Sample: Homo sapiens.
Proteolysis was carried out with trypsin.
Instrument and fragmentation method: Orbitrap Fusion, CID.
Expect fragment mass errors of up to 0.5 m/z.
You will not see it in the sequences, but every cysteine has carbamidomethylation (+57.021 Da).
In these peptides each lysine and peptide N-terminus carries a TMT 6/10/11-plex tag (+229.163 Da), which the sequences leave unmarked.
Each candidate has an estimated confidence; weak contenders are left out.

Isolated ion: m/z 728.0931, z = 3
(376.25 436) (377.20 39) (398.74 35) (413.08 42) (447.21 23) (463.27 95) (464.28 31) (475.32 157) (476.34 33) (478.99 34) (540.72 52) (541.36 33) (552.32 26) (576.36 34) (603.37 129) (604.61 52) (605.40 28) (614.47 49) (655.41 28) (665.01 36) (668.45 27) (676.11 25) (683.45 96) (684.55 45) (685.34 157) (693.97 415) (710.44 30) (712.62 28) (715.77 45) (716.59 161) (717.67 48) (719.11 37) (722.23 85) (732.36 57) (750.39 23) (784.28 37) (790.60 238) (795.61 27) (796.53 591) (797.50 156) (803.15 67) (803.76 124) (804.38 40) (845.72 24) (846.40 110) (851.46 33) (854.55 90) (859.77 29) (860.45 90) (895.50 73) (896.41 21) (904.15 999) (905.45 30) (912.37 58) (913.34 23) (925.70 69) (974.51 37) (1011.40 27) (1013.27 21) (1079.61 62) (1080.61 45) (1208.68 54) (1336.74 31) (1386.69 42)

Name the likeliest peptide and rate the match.
* IVQILPWEQNEQVK, very strong

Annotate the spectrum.
376.25 is y1; 377.20 is y1 isotope; 475.32 is y2; 476.34 is y2 isotope; 603.37 is y3; 655.41 is a4; 683.45 is b4; 684.55 is b4 isotope; 685.34 is y9-NH3^2+ or y9-H2O^2+; 693.97 is y9^2+; 722.23 is p-H2O^3+; 732.36 is y4; 750.39 is y10^2+; 790.60 is b11^2+; 796.53 is b5; 797.50 is b5 isotope; 846.40 is y5; 854.55 is b12^2+; 904.15 is b13^2+; 974.51 is y6; 1079.61 is b7; 1080.61 is b7 isotope; 1208.68 is b8; 1336.74 is b9; 1386.69 is y9

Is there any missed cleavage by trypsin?
None.

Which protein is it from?
Apolipoprotein B-100 (APOB, P04114), residues 577 to 590.

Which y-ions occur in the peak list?
y1, y2, y3, y4, y5, y6, y9 and y10.